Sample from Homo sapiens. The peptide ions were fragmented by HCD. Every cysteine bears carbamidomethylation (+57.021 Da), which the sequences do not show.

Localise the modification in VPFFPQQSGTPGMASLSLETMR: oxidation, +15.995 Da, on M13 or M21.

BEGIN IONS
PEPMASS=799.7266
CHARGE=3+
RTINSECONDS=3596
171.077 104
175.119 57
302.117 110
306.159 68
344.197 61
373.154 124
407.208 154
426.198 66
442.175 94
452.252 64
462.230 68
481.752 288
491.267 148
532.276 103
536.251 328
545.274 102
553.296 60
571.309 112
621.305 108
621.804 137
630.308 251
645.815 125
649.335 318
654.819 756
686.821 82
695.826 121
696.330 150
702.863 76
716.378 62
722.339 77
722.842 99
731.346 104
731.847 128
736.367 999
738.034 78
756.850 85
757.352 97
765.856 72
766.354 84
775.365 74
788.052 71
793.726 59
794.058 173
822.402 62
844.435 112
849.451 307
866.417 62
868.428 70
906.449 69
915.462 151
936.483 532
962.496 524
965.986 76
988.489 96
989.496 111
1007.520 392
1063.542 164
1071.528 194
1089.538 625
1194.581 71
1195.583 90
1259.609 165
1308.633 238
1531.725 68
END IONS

Checked against y6 at 736.367, y8 at 936.483 and y9 at 1007.520: M13 fits, no fit for M21. The modification resides on M13; written in full, VPFFPQQSGTPGM(+15.99)ASLSLETMR.

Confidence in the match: high, 98%
Peak labels:
175.119 → y1
302.117 → int(PGM(+15.99))
306.159 → y2
344.197 → b3
373.154 → int(PGM(+15.99)A)
407.208 → y3
491.267 → b4
536.251 → y4
645.815 → y12-H2O^2
649.335 → y5
654.819 → y12^2
716.378 → b6
736.367 → y6
793.726 → precursor-H2O^3
844.435 → b7
849.451 → y7
936.483 → y8
988.489 → b9
989.496 → b9 M+1
1007.520 → y9
1071.528 → b10-H2O
1089.538 → b10
1308.633 → y12